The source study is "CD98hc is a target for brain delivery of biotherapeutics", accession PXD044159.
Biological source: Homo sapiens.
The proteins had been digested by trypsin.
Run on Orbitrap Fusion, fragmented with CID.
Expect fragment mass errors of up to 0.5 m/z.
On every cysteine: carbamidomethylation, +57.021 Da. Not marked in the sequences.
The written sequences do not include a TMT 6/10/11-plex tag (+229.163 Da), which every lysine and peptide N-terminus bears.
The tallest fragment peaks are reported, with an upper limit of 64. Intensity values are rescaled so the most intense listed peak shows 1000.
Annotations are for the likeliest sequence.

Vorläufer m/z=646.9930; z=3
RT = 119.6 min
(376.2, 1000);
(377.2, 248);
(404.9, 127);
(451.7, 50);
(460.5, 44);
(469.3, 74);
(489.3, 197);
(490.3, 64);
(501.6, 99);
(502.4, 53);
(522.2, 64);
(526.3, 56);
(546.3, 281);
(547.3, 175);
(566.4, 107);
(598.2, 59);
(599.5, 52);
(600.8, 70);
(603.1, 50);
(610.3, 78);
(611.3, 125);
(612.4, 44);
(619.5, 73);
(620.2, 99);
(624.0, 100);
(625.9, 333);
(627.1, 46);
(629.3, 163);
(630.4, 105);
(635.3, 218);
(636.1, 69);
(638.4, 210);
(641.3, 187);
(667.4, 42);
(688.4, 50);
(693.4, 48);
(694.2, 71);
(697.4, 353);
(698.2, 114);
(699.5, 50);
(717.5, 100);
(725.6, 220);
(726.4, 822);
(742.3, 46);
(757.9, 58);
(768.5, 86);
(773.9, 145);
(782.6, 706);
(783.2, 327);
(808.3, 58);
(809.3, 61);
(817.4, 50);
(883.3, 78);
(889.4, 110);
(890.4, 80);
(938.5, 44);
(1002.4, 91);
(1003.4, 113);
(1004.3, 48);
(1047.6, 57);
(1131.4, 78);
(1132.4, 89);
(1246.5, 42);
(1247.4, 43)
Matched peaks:
  376.2 y1 +K
  489.3 y2 +L
  546.3 y3 +G
  693.4 y4 +M[+15.9949]
  808.3 y5 +D
  404.9 y5 2+
  469.3 y6 2+ +E
  742.3 b4
  889.4 b5 +F
  1002.4 b6 +L
  501.6 b6 2+
  1131.4 b7 +E
  566.4 b7 2+
  1246.5 b8 +D
  624.0 b8 2+
  697.4 b9 2+ +M[+15.9949]
  725.6 b10 2+ +G
  782.6 b11 2+ +L
  688.4 b9-H2O 2+
  641.3 precursor-H2O 3+
  377.2 y1 isotope
  490.3 y2 isotope
  890.4 b5 isotope
Top hit: DM[+15.9949]YSFLEDM[+15.9949]GLK, probability 99%
Modified residues: oxidation on M2 and oxidation on M9 | Chemical formula: C80[13C]8H137N15[15N]2O27S2 | Monoisotopic mass: 1937.9520 Da | Explained intensity: 49% | Bond coverage: 8 of 11 | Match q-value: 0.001 | Protein: Alpha-2-macroglobulin (A2M, P01023) | Residues: 665-676